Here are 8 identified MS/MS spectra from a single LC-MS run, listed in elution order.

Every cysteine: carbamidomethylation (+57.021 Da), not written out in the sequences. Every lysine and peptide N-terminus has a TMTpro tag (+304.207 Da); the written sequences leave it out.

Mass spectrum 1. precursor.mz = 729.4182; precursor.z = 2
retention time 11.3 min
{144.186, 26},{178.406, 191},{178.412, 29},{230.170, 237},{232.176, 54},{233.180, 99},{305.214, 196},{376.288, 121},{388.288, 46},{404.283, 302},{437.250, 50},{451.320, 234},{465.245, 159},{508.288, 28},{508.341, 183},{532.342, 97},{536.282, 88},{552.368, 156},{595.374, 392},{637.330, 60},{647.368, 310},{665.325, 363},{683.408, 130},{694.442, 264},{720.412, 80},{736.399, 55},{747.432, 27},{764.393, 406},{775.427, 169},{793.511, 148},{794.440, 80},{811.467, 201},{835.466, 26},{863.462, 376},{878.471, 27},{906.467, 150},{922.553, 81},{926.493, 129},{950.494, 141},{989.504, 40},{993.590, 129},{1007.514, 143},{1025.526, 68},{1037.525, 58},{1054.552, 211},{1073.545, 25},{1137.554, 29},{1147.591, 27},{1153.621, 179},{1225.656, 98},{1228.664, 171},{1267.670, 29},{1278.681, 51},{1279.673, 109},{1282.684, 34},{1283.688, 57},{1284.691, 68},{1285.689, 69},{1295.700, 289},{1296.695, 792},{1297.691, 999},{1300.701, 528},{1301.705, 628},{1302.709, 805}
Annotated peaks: whole tag = 305.214, a1 = 437.250, y1 = 451.320, b1 = 465.245, a2 = 508.288, y2 = 508.341, b2 = 536.282, y3 = 595.374, a3 = 637.330, b3 = 665.325, y4 = 694.442, p-H2O++ = 720.412, a4 = 736.399, b4 = 764.393, y5 = 793.511, a5 = 835.466, b5 = 863.462, y6 = 922.553, b6 = 950.494, b7-H2O = 989.504, y7 = 993.590, b7 = 1007.514
Rank 1: CAEVVSGK
Conf.: confident
Precursor error: +0.9 ppm
Measured neutral mass: 1456.822 Da
Order not fixed by the main ion series: none

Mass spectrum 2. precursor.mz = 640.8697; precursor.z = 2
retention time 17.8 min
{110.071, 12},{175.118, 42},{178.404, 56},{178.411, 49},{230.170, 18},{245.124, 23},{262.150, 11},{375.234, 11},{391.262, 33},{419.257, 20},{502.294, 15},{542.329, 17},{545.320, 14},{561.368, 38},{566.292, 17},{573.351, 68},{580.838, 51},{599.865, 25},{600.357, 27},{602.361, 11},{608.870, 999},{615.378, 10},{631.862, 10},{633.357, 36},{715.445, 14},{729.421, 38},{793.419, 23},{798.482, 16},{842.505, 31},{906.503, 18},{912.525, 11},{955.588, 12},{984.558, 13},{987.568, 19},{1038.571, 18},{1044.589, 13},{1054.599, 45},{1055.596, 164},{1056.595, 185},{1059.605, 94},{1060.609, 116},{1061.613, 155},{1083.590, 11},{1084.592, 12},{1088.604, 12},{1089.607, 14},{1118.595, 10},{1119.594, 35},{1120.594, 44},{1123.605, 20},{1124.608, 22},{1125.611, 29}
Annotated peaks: y1 = 175.118, y2-NH3 = 245.124, y2 = 262.150, y3 = 375.234, a1 = 391.262, b1 = 419.257, b2-CH4SO = 502.294, b2 = 566.292, y5 = 602.361, p-CH4SO++ = 608.870, b3-CH4SO = 615.378, p-H2O++ = 631.862, y6 = 715.445, b4-CH4SO = 729.421, b4 = 793.419, y7-CH4SO = 798.482, b5-CH4SO = 842.505, b5 = 906.503, b6-CH4SO = 955.588, b7-H2O = 1088.604, b7-H2O isotope = 1089.607
Rank 1: NM(ox)INIISR
Conf.: probable
Precursor error: +0.4 ppm
Measured neutral mass: 1279.725 Da
Order not fixed by the main ion series: none

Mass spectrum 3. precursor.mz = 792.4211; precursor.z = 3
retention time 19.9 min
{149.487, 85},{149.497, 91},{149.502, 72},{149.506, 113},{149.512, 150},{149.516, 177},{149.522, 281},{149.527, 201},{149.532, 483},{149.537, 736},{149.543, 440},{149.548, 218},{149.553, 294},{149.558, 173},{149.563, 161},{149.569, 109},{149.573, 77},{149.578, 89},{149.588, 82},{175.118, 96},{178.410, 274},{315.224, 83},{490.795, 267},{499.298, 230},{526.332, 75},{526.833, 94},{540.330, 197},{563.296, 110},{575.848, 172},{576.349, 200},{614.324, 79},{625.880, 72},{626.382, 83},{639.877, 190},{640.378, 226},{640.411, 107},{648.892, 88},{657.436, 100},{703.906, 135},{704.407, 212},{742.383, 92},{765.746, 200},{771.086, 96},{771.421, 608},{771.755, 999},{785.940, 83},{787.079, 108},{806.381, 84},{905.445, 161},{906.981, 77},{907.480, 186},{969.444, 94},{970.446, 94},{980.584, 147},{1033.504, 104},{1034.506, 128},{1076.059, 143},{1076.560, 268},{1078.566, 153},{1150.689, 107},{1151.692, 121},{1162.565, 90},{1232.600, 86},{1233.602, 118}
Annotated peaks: y1 = 175.118, b6++ = 490.795, y4-CH4SO = 499.298, b7++ = 540.330, y4 = 563.296, b8++ = 575.848, b8++ isotope = 576.349, y5-CH4SO = 614.324, b9++ = 639.877, b9++ isotope = 640.378, b3-NH3 = 640.411, b3 = 657.436, b10++ = 703.906, b10++ isotope = 704.407, y6-CH4SO = 742.383, p-CH4SO+++ = 771.086, y6 = 806.381, y7-CH4SO = 905.445, b13++ = 906.981, y7 = 969.444, y7 isotope = 970.446, b6 = 980.584, y8-CH4SO = 1033.504, y8-CH4SO isotope = 1034.506, b8 = 1150.689, b8 isotope = 1151.692, y10-CH4SO = 1232.600, y10-CH4SO isotope = 1233.602
Rank 1: RPVPPEVAQQYQDIM(ox)QR
Conf.: confident
Precursor error: +1.1 ppm
Measured neutral mass: 2374.241 Da
Order not fixed by the main ion series: R1-V3, P4-E6, Q12-D13, I14-Q16

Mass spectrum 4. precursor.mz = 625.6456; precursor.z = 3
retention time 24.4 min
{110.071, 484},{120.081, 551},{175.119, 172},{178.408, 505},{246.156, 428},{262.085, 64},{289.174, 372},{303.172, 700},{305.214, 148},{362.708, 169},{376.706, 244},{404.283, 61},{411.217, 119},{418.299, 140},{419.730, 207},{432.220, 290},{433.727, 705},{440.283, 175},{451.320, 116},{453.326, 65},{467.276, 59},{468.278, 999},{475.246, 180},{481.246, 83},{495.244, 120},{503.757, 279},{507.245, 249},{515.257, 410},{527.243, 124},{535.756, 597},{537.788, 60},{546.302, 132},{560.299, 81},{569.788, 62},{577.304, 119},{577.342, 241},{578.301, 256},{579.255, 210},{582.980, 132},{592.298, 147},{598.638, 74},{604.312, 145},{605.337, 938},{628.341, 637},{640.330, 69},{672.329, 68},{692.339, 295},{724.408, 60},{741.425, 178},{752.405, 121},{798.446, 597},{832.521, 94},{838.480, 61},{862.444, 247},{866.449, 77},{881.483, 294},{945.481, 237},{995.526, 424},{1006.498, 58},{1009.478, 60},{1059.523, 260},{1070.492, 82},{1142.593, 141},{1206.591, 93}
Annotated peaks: immonium H = 110.071, immonium F = 120.081, y1 = 175.119, y2 = 246.156, internal NM(ox) = 262.085, b2++ = 303.172, whole tag = 305.214, b3++ = 376.706, y4 = 432.220, b4++ = 433.727, a1 = 440.283, b1 = 468.278, b5++ = 507.245, y5-CH4SO = 515.257, b6-NH3++ = 527.243, b6++ = 535.756, a2 = 577.342, y5 = 579.255, b7++ = 592.298, p-CH4SO+++ = 604.312, b2 = 605.337, y6-CH4SO = 628.341, b8-NH3++ = 640.330, y6 = 692.339, a3 = 724.408, y7-CH4SO = 741.425, b3 = 752.405, y8-CH4SO = 798.446, y8 = 862.444, b4 = 866.449, y9-CH4SO = 945.481, y9 = 1009.478, y10-CH4SO = 1059.523, y11-CH4SO = 1206.591
Rank 1: YHFNM(ox)GLLM(ox)GEAR
Conf.: confident
Precursor error: +0.5 ppm
Measured neutral mass: 1873.915 Da
Order not fixed by the main ion series: G10-E11

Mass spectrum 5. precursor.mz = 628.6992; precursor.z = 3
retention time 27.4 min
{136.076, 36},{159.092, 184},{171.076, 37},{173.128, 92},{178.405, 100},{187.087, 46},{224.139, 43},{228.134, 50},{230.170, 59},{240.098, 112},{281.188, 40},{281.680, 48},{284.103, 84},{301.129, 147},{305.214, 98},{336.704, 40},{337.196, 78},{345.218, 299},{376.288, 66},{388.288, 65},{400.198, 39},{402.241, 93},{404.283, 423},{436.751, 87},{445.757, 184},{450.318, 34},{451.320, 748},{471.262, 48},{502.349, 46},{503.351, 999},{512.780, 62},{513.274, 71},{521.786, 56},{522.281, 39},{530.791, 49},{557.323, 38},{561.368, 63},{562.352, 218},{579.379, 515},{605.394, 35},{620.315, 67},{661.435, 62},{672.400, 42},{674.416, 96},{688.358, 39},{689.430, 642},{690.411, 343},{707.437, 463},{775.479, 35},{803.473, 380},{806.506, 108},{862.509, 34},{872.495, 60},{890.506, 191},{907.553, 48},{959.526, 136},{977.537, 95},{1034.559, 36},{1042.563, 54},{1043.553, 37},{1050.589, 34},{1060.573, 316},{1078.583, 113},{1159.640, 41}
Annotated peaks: immonium W = 159.092, internal VQ = 228.134, y2-NH3++ = 281.680, internal WN = 301.129, whole tag = 305.214, a1 = 376.288, internal VWN = 400.198, b1 = 404.283, y1 = 451.320, b2 = 503.351, y2-H2O = 561.368, y2-NH3 = 562.352, y2 = 579.379, a3 = 661.435, b3 = 689.430, y3-NH3 = 690.411, y3 = 707.437, a4 = 775.479, b4 = 803.473, y4 = 806.506, a5 = 862.509, b5-H2O = 872.495, b5 = 890.506, y5 = 907.553, b6-H2O = 959.526, b6 = 977.537, a7 = 1050.589, b7-H2O = 1060.573, b7 = 1078.583, b8-H2O = 1159.640
Rank 1: VVWNSSTVQQK
Conf.: confident
Precursor error: -0.2 ppm
Measured neutral mass: 1883.076 Da
Order not fixed by the main ion series: none

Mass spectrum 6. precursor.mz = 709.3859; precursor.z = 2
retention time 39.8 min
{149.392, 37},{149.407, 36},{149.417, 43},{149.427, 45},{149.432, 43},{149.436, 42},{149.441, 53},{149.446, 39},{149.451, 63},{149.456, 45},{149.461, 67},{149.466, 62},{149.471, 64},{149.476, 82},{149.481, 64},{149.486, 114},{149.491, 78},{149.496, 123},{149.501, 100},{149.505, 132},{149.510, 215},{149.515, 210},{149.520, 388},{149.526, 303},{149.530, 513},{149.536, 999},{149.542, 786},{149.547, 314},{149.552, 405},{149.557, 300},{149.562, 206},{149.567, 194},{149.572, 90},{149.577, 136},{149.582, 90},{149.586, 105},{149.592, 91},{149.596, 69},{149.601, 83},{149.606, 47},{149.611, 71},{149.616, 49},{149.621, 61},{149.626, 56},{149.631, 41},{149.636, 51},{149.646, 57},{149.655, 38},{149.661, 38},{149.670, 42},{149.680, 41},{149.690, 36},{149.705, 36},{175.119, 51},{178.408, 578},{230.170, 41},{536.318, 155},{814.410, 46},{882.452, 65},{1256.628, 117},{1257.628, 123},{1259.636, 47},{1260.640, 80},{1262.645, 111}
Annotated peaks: y1 = 175.119, y4 = 536.318, y6 = 814.410, b5 = 882.452
Rank 1: AVEYDTLFR
Conf.: probable
Precursor error: -0.1 ppm
Measured neutral mass: 1416.757 Da
Order not fixed by the main ion series: A1-E3, Y4-D5, T6-F8

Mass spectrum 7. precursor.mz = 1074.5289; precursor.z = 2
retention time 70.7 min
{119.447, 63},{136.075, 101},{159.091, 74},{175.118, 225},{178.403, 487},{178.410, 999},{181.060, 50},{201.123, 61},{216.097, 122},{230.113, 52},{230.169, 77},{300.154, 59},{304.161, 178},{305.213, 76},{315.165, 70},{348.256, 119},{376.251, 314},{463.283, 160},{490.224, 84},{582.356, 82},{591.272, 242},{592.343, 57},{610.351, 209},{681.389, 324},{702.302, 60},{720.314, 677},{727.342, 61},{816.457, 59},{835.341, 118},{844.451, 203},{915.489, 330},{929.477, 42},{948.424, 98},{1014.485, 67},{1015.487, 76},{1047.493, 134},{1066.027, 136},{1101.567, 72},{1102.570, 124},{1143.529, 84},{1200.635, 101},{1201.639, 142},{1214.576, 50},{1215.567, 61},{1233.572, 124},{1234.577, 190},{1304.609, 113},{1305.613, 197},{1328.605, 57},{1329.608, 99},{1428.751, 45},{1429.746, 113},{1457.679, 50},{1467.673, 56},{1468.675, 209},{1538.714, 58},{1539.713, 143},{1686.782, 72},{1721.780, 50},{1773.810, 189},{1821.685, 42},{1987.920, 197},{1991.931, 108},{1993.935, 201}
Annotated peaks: immonium Y = 136.075, immonium W = 159.091, y1 = 175.118, y2 = 304.161, whole tag = 305.213, a1 = 348.256, b1 = 376.251, b2 = 463.283, y4 = 490.224, a3 = 582.356, y5 = 591.272, b3-H2O = 592.343, b3 = 610.351, b4 = 681.389, y6-H2O = 702.302, y6 = 720.314, a5 = 816.457, y7 = 835.341, b5 = 844.451, b6 = 915.489, y8 = 948.424, y9 = 1047.493, p-NH3++ = 1066.027, b7 = 1101.567, b8 = 1200.635, b8 isotope = 1201.639, y10-H2O = 1215.567, y10 = 1233.572, y11 = 1304.609, b10 = 1428.751, y12 = 1467.673, y13 = 1538.714
Rank 1: ASFAYAWVLDETGEER
Conf.: confident
Precursor error: -3.0 ppm
Measured neutral mass: 2147.043 Da
Order not fixed by the main ion series: G13-E14

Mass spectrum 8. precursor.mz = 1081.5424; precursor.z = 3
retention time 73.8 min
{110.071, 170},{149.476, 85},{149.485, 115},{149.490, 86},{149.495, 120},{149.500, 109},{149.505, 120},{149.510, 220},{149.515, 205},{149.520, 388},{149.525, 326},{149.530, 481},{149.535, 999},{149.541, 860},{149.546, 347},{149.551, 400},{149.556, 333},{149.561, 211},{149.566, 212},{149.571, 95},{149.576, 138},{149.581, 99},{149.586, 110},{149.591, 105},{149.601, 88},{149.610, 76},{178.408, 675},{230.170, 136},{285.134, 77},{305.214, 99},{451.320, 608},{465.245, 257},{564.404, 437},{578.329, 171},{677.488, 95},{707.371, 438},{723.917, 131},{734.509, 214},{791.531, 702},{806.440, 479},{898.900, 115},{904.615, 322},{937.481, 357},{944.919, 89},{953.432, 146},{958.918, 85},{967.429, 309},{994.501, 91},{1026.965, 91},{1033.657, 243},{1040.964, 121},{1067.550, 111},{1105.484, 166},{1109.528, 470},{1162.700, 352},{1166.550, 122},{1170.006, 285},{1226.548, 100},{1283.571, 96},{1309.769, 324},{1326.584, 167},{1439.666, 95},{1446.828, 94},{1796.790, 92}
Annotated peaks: immonium H = 110.071, internal HF = 285.134, whole tag = 305.214, y1 = 451.320, b1 = 465.245, y2 = 564.404, b2 = 578.329, y3 = 677.488, b3 = 707.371, y10++ = 723.917, y4 = 734.509, y5 = 791.531, b4 = 806.440, y6 = 904.615, b5 = 937.481, b14-NH3++ = 958.918, b14++ = 967.429, b6 = 994.501, y7 = 1033.657, b15++ = 1040.964, y16++ = 1067.550, b16++ = 1105.484, b7 = 1109.528, y8 = 1162.700, b8 = 1166.550, b17++ = 1170.006, b18++ = 1226.548, b20++ = 1283.571, y9 = 1309.769, b9 = 1326.584, b10 = 1439.666, y10 = 1446.828, b13 = 1796.790
Rank 1: CIEVMGDGCLNNEHFEELGGILK
Conf.: confident
Precursor error: -0.4 ppm
Measured neutral mass: 3241.605 Da
Order not fixed by the main ion series: N11-E13

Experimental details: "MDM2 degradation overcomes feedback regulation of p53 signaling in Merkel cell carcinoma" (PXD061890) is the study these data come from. Taxon: Homo sapiens. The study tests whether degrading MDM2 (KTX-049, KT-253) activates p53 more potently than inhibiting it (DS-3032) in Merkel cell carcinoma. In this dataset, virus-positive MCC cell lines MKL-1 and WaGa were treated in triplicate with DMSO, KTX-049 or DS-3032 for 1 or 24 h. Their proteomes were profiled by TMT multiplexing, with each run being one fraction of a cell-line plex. Proteins were proteolysed with trypsin. Instrument: Orbitrap Fusion Lumos, HCD.